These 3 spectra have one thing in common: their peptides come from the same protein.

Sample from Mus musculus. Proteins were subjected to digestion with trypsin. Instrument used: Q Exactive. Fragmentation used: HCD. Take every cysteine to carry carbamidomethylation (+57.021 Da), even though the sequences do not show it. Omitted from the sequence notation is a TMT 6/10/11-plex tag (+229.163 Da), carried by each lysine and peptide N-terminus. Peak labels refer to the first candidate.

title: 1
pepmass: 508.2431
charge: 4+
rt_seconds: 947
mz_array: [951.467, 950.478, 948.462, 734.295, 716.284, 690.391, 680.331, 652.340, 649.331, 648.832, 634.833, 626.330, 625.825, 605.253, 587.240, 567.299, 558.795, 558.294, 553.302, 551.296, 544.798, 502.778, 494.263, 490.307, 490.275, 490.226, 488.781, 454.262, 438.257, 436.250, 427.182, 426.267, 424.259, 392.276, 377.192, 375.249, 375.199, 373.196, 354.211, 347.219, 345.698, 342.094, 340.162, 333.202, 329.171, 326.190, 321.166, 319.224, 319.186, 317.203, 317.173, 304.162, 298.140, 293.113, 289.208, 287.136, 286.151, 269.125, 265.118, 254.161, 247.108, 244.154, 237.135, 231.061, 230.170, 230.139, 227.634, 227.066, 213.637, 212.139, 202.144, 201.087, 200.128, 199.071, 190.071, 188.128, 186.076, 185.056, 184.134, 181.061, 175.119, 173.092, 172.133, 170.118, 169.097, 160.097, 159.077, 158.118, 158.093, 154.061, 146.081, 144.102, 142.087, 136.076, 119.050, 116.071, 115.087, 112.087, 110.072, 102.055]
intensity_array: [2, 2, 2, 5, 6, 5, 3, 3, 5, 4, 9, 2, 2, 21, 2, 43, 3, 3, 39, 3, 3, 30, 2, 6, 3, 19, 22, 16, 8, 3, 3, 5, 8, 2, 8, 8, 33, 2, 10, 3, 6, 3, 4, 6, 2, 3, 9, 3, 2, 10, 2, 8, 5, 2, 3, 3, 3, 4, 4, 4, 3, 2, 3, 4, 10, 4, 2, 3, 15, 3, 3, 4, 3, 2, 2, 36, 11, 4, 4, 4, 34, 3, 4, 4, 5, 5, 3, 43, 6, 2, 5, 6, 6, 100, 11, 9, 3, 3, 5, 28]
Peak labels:
* 175.119 = y1 +R
* 304.162 = y2 +E
* 375.199 = y3 +A
* 490.226 = y4 +D
* 605.253 = y5 +D
* 734.295 = y6 +E
* 317.203 = b1 +S
* 454.262 = b2 +H
* 227.634 = b2++
* 354.211 = b4++ +PR
* 438.257 = b6++ +PA
* 502.778 = b7++ +E
* 567.299 = b8++ +E
* 648.832 = b9++ +Y
* 158.093 = y1-NH3
* 286.151 = y2-H2O
* 287.136 = y2-NH3
* 587.240 = y5-H2O
* 716.284 = y6-H2O
* 436.250 = b2-H2O
* 690.391 = b4-NH3
* 345.698 = b4-NH3++
* 494.263 = b7-NH3++
* 558.294 = b8-H2O++
* 289.208 = a1
* 426.267 = a2
* 169.097 = internal PA
* 173.092 = internal AE-CO
* 201.087 = internal AE
* 231.061 = internal DD
* 254.161 = internal PR
* 265.118 = internal EY-CO
* 293.113 = internal EY
* 298.140 = internal PAE
* 427.182 = internal PAEE
* 551.296 = internal PRPAE
* 102.055 = Imm-E
* 110.072 = Imm-H
* 112.087 = Imm-R-NH3
* 136.076 = Imm-Y
* 230.170 = intact tag
* 558.795 = b8-H2O++ M+1
* 649.331 = b9++ M+1
Peptide call: SHPRPAEEYEDDAER (99%)

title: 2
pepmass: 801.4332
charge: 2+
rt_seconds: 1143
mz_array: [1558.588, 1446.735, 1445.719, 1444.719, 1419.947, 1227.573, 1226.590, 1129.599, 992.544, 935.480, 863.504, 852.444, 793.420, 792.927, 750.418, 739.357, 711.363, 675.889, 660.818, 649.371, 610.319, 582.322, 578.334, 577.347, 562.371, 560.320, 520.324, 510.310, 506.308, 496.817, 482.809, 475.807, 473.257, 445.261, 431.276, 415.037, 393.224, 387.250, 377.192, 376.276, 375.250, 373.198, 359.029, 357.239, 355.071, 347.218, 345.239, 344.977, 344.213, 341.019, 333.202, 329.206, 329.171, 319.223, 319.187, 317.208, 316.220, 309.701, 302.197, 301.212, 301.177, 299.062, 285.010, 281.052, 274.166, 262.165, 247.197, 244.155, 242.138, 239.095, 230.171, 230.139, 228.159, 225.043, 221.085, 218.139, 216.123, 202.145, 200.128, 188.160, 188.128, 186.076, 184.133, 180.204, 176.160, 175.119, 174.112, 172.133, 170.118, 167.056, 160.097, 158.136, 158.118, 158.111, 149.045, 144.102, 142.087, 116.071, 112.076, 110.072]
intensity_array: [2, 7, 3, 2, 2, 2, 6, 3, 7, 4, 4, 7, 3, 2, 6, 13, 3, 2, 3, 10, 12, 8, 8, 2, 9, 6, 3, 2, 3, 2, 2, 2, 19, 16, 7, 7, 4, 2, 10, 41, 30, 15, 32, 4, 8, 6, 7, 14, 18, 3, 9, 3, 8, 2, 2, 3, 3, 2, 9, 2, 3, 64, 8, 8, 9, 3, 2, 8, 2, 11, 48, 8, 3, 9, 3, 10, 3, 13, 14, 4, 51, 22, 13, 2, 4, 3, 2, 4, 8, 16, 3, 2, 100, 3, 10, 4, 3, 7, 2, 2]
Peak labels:
* 376.276 = y1 +K
* 578.334 = y3 +SD
* 649.371 = y4 +A
* 750.418 = y5 +T
* 863.504 = y6 +L
* 992.544 = y7 +E
* 1129.599 = y8 +H
* 344.213 = b1 +N
* 473.257 = b2 +E
* 610.319 = b3 +H
* 739.357 = b4 +E
* 852.444 = b5 +L
* 1226.590 = b9
* 560.320 = y3-H2O
* 935.480 = b6-H2O
* 316.220 = a1
* 445.261 = a2
* 582.322 = a3
* 711.363 = a4
* 792.927 = prec-NH3++
* 110.072 = Imm-H
* 230.171 = intact tag
Peptide call: NEHELTASDK (99%)

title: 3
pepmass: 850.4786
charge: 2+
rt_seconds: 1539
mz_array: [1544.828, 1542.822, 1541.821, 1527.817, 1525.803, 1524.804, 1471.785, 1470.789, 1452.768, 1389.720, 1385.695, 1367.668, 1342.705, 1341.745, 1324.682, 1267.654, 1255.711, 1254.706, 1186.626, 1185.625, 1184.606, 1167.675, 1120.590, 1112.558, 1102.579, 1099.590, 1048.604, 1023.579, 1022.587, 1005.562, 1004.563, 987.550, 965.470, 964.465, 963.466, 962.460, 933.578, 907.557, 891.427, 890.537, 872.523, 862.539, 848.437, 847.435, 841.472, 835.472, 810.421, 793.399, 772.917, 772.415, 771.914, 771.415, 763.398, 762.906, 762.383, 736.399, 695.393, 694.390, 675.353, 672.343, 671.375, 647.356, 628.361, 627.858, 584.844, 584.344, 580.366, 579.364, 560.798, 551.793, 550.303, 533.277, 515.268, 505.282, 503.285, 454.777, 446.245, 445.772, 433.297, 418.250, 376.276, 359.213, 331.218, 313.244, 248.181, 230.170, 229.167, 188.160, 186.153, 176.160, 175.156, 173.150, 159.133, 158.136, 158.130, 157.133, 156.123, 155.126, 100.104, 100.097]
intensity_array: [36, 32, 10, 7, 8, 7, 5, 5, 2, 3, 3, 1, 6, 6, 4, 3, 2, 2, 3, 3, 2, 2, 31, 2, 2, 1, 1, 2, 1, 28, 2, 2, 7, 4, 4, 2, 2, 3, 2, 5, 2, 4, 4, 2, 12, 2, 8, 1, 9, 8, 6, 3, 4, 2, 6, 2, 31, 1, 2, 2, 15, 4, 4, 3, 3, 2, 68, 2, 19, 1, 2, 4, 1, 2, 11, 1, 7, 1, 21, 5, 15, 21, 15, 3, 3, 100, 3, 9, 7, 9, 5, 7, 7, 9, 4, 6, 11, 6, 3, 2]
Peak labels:
* 376.276 = y1 +K
* 433.297 = y2 +G
* 580.366 = y3 +F
* 695.393 = y4 +D
* 810.421 = y5 +D
* 1167.675 = y6 +K
* 584.344 = y6++
* 1254.706 = y7 +S
* 627.858 = y7++
* 1341.745 = y8 +S
* 671.375 = y8++
* 359.213 = b1 +E
* 446.245 = b2 +S
* 533.277 = b3 +S
* 890.537 = b4 +K
* 445.772 = b4++
* 1005.562 = b5 +D
* 503.285 = b5++
* 1120.590 = b6 +D
* 560.798 = b6++
* 1267.654 = b7 +F
* 1324.682 = b8 +G
* 793.399 = y5-NH3
* 515.268 = b3-H2O
* 872.523 = b4-H2O
* 987.550 = b5-H2O
* 1102.579 = b6-H2O
* 551.793 = b6-H2O++
* 331.218 = a1
* 418.250 = a2
* 505.282 = a3
* 862.539 = a4
* 841.472 = prec-H2O++
* 647.356 = internal SSKD
* 675.353 = internal SKDD
* 230.170 = intact tag
* 584.844 = y6++ M+1
* 628.361 = y7++ M+1
* 1255.711 = y7 M+1
Peptide call: ESSKDDFGK (99%)

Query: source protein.
Titin (Ttn, A2ASS6).